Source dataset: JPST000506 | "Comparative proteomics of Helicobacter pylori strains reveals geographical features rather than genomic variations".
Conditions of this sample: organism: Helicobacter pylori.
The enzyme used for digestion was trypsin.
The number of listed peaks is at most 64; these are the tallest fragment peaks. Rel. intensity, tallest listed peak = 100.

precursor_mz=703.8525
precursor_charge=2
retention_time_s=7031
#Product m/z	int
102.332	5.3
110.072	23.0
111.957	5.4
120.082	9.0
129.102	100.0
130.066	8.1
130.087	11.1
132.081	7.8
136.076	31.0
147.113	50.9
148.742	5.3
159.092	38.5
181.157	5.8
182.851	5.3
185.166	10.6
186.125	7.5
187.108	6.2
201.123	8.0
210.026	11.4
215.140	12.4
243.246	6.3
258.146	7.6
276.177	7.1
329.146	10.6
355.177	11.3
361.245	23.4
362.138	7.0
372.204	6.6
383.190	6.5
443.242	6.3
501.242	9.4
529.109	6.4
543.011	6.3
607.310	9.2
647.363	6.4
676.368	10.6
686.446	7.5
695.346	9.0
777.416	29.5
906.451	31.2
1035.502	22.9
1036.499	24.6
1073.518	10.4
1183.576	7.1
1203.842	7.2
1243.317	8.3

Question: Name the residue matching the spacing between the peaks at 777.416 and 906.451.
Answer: gap=129.035; residue=glutamate (E); residue mass=129.043

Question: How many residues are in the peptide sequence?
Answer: 12 residues.

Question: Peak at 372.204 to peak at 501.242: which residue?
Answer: Gap of 129.038 observed, consistent with residue mass 129.043 for glutamate (E).

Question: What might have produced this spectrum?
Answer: WGKEEGIMDTIK - almost certain

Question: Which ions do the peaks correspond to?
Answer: y1-H2O 129.102 | y1-NH3 130.087 | y1 147.113 | Imm-W 159.092 | b3-NH3 355.177 | y3 361.245 | b3 372.204 | b4 501.242 | y5 607.310 | prec-NH3++ 695.346 | y7 777.416 | y8 906.451 | y9 1035.502 | y9 M+1 1036.499

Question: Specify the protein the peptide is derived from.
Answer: Cbb3-type cytochrome c oxidase subunit CcoP (ccoP, O87196, Helicobacter pylori), residues 150 to 161; number of other genes with the same peptide: 10.